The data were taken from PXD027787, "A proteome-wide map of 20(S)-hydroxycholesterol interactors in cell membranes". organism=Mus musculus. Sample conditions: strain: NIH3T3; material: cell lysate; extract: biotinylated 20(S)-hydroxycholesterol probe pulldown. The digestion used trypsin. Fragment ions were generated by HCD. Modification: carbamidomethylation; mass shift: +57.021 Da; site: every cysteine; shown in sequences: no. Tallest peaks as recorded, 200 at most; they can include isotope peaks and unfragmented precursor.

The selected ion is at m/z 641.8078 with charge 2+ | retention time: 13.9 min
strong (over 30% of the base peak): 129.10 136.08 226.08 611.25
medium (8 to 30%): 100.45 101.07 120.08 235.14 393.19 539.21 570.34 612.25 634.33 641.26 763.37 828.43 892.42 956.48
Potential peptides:
1. VYQEEGLAAM(ox)R	0.90
Theoretical neutral mass: 1281.6023 Da | Matched intensity: 48% | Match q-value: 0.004 | Source protein: Sterol regulatory element-binding protein cleavage-activating protein (Scap, Q6GQT6) | Organism: Mus musculus | Measured neutral mass: 1281.601 Da | Stretches of unproven order: V1-Q3, G6-A8, A9-R11
Fragment matches: 101.07 (imm(Q)) | 136.08 (imm(Y)) | 235.14 (a2) | 393.19 (y3) | 570.34 (y6-CH4SO) | 634.33 (y6) | 763.37 (y7) | 828.43 (y8-CH4SO) | 892.42 (y8) | 956.48 (y9-CH4SO)